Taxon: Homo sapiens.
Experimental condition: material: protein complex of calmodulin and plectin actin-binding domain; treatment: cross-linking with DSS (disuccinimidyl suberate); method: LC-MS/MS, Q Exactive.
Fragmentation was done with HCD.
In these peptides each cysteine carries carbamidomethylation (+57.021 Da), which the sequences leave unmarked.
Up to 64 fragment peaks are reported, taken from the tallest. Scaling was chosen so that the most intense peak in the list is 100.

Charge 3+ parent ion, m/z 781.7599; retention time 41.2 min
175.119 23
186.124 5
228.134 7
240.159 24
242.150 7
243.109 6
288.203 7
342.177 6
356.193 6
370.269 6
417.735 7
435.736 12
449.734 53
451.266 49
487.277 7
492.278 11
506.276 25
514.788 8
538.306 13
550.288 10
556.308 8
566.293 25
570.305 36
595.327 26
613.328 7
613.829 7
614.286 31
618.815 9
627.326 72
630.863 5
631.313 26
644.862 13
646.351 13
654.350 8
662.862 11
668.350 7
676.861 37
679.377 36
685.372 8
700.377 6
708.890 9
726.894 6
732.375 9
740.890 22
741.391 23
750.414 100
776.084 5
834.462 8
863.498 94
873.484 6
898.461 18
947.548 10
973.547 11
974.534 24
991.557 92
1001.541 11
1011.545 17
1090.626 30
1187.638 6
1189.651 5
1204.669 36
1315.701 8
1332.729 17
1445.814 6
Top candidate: [+42.0106]-RMRFHKLQNVQIALDYLR
P(correct): 90%
Could also be: -
Molecular formula: C105H171N33O26S; Protein: Plectin (PLEC, Q15149); Position in protein: 231-248; Organism: Homo sapiens; Neutral mass: 2342.258 Da; Residues the ladder does not order: R1-K6
Fragment ions: y1 175.119, VQ internal 228.134, LQ internal 242.150, QN internal 243.109, y2 288.203, QNV internal 342.177, LQN internal 356.193, y3 451.266, y8-H2O^2 487.277, y4 566.293, y5 679.377, y6 750.414, precursor-NH3^3 776.084, y7 863.498, y8-H2O 973.547, y8-NH3 974.534, y8 991.557, y9 1090.626, y10-NH3 1187.638, y10 1204.669, y11-NH3 1315.701, y11 1332.729, y12 1445.814